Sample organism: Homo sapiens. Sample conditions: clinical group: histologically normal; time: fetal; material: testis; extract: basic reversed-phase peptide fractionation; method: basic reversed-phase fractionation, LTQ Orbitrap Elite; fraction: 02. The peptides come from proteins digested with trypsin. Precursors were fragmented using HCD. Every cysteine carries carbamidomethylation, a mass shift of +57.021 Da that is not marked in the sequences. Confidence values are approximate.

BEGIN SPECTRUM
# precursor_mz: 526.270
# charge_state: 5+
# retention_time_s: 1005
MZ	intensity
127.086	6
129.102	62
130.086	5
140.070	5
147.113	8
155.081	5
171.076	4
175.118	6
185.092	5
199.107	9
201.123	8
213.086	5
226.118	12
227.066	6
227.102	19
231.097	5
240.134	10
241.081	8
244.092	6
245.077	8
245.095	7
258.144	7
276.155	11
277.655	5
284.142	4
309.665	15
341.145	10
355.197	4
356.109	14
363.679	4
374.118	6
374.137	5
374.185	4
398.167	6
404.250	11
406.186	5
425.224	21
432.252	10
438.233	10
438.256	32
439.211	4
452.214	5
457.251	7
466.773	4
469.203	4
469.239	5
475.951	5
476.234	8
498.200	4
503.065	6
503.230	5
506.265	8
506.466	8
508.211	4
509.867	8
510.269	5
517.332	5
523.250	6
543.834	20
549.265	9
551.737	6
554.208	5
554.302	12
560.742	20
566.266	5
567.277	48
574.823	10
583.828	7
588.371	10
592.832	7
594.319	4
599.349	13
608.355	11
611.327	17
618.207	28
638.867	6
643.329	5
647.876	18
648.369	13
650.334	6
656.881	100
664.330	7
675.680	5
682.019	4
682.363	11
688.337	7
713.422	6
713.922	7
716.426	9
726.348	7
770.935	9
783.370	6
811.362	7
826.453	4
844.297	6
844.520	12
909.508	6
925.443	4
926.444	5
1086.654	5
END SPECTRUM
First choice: ETKPEPM(+15.99)EEDLPENKKQALKEK (confidence 99%)
Calculated monoisotopic mass: 2626.3160 Da
Share of listed intensity explained: 60%
Bonds covered: 13 of 21
Residues the ladder does not order: E1-T2, K3-E9, N14-K15
Interpreted peaks:
mz,ion
147.113,y1
276.155,y2
404.250,y3
517.332,y4
588.371,y5
716.426,y6
844.520,y7
1086.654,y9
543.834,y9^2
608.355,y10^2
656.881,y11^2
438.256,y11^3
713.422,y12^2
475.951,y12^3
770.935,y13^2
231.097,b2
129.102,y1-18
130.086,y1-17
258.144,y2-18
599.349,y10-18^2
647.876,y11-18^2
648.369,y11-17^2
826.453,y14-18^2
213.086,b2-18
438.233,b4-18
567.277,b5-18
284.142,b5-18^2
664.330,b6-18
811.362,b7-18
406.186,b7-18^2
199.107,internal PE-28
227.066,internal ED-18
227.102,internal PE
244.092,internal EN
245.077,internal ED
245.095,internal PM(+15.99)
341.145,internal PEN
355.197,internal KPE
356.109,internal EED-18
374.118,internal EED
374.137,internal EPM(+15.99)
469.239,internal PENK
618.207,internal PM(+15.99)EED
713.922,y12^2 M+1